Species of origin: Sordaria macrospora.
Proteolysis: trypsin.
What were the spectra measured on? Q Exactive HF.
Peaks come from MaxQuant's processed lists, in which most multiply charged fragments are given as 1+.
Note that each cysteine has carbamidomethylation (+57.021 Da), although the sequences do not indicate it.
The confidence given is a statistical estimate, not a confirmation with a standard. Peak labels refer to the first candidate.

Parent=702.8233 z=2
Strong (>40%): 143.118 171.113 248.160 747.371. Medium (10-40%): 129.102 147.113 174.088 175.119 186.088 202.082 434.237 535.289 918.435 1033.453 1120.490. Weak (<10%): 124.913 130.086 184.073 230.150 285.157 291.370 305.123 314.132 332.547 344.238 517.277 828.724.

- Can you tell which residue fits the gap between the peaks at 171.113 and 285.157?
  Spacing 114.044 -> asparagine (N), residue mass 114.043.

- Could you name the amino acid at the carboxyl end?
  It is lysine (K).

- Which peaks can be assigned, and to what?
  143.118 = a2; 747.371 = y6; 171.113 = b2; 248.160 = y2; 202.082 = internal NS; 535.289 = y4; 186.088 = internal AN; 174.088 = internal NS-CO; 918.435 = y8; 147.113 = y1; 129.102 = y1-H2O; 1033.453 = y9; 434.237 = y3; 1120.490 = y10; 130.086 = y1-NH3; 285.157 = b3; 314.132 = internal PDT; 184.073 = internal NS-H2O; 517.277 = y4-H2O; 230.150 = y2-H2O

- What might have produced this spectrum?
  VANSDGNPDTWTK (prob. 99%)

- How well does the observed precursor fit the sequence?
  Calculated m/z: 702.8231; error: +0.2 ppm.

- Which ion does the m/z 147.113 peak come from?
  You are looking at y1 at m/z 147.113, which corresponds to the last residue (K), charge 1+.

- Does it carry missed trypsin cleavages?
  Zero missed sites.